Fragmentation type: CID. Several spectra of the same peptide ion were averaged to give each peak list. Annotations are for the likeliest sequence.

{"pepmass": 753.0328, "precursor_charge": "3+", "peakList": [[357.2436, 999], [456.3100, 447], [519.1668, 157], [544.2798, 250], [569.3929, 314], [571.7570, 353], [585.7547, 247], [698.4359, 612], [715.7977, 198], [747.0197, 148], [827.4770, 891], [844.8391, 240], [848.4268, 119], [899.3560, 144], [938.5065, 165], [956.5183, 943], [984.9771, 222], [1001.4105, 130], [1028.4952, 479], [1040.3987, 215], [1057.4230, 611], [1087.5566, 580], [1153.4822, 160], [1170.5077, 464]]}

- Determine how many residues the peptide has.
  20 residues.

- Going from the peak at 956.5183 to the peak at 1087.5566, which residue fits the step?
  Observed difference: 131.0383. Matching residue: methionine (M). Residue mass: 131.0405.

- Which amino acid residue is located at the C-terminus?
  The residue is lysine (K).

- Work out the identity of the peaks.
    357.24 y(3) +PLK
  456.31 y(4) +V
  569.39 y(5) +I
  698.44 y(6) +E
  827.48 y(7) +E
  956.52 y(8) +E
  1087.56 y(9) +M
  544.28 y(9)^2
  848.43 y(15)^2
  984.98 y(17)^2 +C[Carbamidomethyl]I
  1028.50 y(18)^2 +S
  899.36 b(8)
  1057.42 b(10) +TG
  1170.51 b(11) +I
  585.75 b(11)^2
  715.80 b(13)^2 +ME
  844.84 b(15)^2 +EE
  938.51 y(8)-H2O
  1040.40 b(10)-NH3
  1153.48 b(11)-NH3
  747.02 precursor-H2O^3
  519.17 int MEEE

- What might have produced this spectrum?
  1. SNSC[Carbamidomethyl]IEHATGIMEEEIVPLK	firm

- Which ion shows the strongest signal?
  The ion at m/z 357.2436 is y(3), corresponding to the last 3 residues (PLK), charge 1+.

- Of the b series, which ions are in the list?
  b8, b10, b11, b13 and b15.

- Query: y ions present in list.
  y3, y4, y5, y6, y7, y8, y9, y15, y17 and y18.